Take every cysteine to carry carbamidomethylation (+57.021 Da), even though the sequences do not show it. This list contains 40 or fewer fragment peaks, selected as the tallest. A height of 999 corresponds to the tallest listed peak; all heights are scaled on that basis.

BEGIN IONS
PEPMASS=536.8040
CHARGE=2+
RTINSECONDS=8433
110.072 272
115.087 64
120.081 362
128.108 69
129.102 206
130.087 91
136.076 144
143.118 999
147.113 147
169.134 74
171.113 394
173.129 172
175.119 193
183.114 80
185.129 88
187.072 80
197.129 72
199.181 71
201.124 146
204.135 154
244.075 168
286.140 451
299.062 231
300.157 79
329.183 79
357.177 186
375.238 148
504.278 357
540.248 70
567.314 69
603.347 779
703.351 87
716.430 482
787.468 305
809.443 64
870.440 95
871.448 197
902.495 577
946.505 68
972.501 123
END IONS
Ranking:
1) GLDALVESIR (very high)
Modified residues: none
Chemical formula: C46H81N13O16
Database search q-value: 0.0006
Order not shown by the fragments: G1-L2, S8-I9
Fragment matches: y1 175.119, y3 375.238, y4 504.278, y5 603.347, y6 716.430, y7 787.468, y8 902.495, b2 171.113, b3 286.140, b4 357.177, a2 143.118, a4 329.183, int. SI-28 173.129, int. SI-18 183.114, int. AL 185.129, int. DA 187.072, int. SI 201.124, int. LDA 300.157

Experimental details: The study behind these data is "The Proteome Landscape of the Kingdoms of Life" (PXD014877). Digested with trypsin. Mass spectrometer: Q Exactive. Fragmentation method: HCD.